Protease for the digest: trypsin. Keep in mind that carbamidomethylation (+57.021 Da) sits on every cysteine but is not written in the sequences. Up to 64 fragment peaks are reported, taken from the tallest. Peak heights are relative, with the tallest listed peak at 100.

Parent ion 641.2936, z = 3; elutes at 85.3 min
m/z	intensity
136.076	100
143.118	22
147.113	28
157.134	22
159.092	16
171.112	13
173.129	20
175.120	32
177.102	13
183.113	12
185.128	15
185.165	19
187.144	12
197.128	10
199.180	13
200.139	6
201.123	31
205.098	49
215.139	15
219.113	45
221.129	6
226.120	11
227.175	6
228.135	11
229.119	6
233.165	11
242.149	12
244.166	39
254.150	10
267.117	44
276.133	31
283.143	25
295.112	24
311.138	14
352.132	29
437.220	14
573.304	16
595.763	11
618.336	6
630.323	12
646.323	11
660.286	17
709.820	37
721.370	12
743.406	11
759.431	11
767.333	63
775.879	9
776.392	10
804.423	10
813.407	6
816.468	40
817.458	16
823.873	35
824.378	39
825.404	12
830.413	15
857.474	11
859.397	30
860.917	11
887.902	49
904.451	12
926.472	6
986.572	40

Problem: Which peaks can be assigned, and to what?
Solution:
W immonium: 159.092
y1: 175.120
a2: 177.102
b2: 205.098
internal GAL: 242.149
b3: 276.133
y9(2+): 595.763
y5: 646.323
y10(2+): 660.286
y11(2+): 709.820
y12(2+): 767.333
y13(2+): 823.873
y13(2+)+i: 824.378
y14(2+): 859.397
y15(2+): 887.902

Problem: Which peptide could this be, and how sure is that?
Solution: FGALDVEENWDDEARR - 99%

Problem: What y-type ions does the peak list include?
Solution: y1, y5, y9, y10, y11, y12, y13, y14 and y15.

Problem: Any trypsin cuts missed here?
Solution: The count is 1, after R15.